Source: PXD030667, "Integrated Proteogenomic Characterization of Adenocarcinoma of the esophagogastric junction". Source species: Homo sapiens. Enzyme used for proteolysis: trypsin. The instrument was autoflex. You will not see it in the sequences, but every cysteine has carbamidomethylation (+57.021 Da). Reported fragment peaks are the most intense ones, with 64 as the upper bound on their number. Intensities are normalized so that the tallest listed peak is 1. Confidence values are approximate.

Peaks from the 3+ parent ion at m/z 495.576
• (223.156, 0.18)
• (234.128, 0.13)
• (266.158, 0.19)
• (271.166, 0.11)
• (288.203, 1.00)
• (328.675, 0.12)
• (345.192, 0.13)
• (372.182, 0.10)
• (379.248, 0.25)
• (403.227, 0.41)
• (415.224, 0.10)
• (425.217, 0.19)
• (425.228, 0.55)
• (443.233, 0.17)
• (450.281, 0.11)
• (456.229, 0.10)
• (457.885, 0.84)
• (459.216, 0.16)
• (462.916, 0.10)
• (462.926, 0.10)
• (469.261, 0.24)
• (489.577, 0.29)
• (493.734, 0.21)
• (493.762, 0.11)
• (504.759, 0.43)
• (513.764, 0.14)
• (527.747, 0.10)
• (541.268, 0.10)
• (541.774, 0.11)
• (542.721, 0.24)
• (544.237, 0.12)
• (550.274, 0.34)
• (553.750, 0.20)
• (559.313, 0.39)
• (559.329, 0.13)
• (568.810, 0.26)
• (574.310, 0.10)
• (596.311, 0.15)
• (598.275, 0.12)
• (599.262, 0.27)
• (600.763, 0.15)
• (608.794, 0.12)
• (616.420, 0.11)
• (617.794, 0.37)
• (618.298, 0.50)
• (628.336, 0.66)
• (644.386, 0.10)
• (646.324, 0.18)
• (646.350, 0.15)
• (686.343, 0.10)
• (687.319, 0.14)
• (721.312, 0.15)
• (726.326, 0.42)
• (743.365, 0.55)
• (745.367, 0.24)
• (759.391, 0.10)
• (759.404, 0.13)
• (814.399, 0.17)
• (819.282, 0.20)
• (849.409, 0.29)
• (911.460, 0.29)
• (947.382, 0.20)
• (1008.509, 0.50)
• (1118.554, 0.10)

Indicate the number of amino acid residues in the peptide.
13 residues.

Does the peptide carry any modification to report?
Yes, the following: phosphorylation on S8.

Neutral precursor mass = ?
1483.706 Da, where the mass equals 3 times (m/z − 1.00728).

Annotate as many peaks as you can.
a2	223.16
y2	288.20
y7-H3PO4++	372.18
b3	379.25
y3	403.23
b9-H3PO4++	443.23
y9-H3PO4++	456.23
y12+++	457.89
p-H3PO4+++	462.93
p-H2O+++	489.58
y10-H3PO4++	504.76
b11-H3PO4++	550.27
y10++	553.75
y5	559.31
y11-H3PO4++	568.81
b11++	599.26
y11-H2O++	608.79
y11++	617.79
y11++ 13C	618.30
y6-H3PO4	628.34
b6	644.39
y6	726.33
y7-H3PO4	743.37
b7	759.40
y8-H3PO4	814.40
y9-H3PO4	911.46
y10-H3PO4	1008.51

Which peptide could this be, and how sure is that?
LHKPPADS(+79.97)GVDLR, probability 99%